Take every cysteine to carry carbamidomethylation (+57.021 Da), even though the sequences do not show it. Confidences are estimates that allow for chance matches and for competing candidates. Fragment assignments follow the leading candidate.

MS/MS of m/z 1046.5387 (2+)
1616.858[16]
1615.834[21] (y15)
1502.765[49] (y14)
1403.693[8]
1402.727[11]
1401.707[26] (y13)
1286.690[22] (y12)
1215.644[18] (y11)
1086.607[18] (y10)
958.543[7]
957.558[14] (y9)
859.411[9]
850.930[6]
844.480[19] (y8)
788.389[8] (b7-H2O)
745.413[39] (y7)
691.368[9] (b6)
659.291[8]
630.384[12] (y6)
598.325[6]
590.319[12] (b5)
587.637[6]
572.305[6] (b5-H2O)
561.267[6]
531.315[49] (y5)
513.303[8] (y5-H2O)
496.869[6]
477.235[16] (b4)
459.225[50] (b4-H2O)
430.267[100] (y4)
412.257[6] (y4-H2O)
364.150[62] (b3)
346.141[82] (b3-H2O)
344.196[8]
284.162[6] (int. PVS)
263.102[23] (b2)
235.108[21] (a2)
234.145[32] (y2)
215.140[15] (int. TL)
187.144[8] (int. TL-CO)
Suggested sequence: DFTLLTDAEEIVDVTPVSK
Match confidence: confident, 99%
Molecular formula: C93H150N20O34; Mass error: +0.2 ppm; Intensity explained: 89%; Source protein: Coronin (FUG_LOCUS122050, A0A4U9FBQ7); Protein positions: 122-140; Measured neutral mass: 2091.063 Da

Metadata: The sample was sourced from Fusarium graminearum. The sample: extract: stress granule-enriched fraction. Digest: trypsin. Data were collected on Q Exactive.